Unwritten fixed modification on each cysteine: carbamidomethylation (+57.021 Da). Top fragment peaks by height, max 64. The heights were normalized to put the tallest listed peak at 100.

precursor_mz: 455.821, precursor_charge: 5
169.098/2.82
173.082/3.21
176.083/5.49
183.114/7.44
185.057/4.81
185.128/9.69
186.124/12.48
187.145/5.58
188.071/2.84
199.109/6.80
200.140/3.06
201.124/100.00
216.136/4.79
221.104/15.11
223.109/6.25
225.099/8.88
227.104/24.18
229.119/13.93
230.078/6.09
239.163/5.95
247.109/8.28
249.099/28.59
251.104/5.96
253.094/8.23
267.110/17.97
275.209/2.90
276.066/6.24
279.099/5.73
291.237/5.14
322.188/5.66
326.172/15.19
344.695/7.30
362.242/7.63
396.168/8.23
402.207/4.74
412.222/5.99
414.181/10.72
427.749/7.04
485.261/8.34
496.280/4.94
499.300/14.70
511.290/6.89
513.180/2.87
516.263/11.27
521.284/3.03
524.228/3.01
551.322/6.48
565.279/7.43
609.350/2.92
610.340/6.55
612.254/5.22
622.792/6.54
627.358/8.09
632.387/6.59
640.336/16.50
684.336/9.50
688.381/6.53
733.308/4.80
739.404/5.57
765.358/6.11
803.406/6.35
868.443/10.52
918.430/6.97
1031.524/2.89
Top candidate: DIGKPEVEYDCDNLQHSKK
Match confidence: 99%
Modified residues: only the fixed ones | Chemical formula: C96H151N27O35S | Theoretical neutral mass: 2274.0587 Da | Intensity explained: 59% | Bond coverage: 13 of 18 | Protein: E3 ubiquitin-protein ligase TRIM33 (TRIM33, Q9UPN9) | Residues: 933-951 | Species: Homo sapiens | Observed mass: 2274.069 Da
Assignments:
a2 201.124
PE internal 227.104
b6 640.336
PEV internal 326.172
y4 499.300
b2 229.119
GK internal 186.124
b9++ 516.263
b8 868.443
HS internal 225.099
y8++ 485.261
y5 627.358
y3 362.242
y9++ 565.279
y7++ 427.749
b5 511.290
b4-NH3++ 199.109
y5-NH3 610.340
y10++ 622.792
DC internal 276.066
DN internal 230.078
GKPE internal 412.222
YD-CO internal 251.104
YD internal 279.099
b7 739.404
PEVEYD internal 733.308
SK internal 216.136
y5-H2O 609.350
y2 275.209
b9 1031.524

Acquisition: The sample originates from Homo sapiens. Sample conditions: material: cultured colon cancer cells; method: Q Exactive LC-MS/MS. Digested with trypsin. The fragmentation method was HCD.